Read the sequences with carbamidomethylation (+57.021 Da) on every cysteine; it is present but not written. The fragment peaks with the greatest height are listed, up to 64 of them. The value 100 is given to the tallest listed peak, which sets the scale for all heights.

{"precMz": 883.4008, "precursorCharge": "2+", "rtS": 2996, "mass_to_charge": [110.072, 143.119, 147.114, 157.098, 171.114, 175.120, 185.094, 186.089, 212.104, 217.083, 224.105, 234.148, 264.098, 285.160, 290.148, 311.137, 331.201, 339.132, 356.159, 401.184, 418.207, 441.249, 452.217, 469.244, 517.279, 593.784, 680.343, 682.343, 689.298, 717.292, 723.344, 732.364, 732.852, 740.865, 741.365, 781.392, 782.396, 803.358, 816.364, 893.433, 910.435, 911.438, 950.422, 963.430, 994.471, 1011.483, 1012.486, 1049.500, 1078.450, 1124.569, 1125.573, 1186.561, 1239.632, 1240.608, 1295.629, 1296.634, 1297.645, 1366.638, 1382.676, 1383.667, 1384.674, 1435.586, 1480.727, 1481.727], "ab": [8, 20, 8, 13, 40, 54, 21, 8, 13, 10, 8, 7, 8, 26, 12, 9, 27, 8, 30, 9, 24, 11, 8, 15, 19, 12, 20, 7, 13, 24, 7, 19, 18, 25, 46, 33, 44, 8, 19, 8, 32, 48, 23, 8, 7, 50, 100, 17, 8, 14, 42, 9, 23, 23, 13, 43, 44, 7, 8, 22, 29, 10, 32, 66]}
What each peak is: 110.072 (H immonium) | 147.114 (y1) | 217.083 (b2) | 234.148 (y2) | 331.201 (y3) | 593.784 (y10++) | 689.298 (a6) | 717.292 (b6) | 803.358 (y7) | 816.364 (b7) | 950.422 (y8) | 963.430 (b8) | 1049.500 (y9) | 1078.450 (b9) | 1186.561 (y10) | 1435.586 (b12)
Candidates, best first:
  TDESFHVFDENNPSK: 0.90
Modified residues: none
Calculated monoisotopic mass: 1764.7591 Da
Bond coverage: 9 of 14
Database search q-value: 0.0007
Another precursor seems to contribute: VANPSGNLTETYVQDR (2+), giving 171.114 (b2) | 175.120 (y1) | 285.160 (b3) | 290.148 (y2) | 418.207 (y3) | 469.244 (b5) | 517.279 (y4) | 680.343 (y5) | 781.392 (y6) | 910.435 (y7) | 1011.483 (y8) | 1124.569 (y9) | 1295.629 (y11) | 1382.676 (y12)

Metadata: Protease used: trypsin. Run on Orbitrap Fusion Lumos, fragmented with HCD.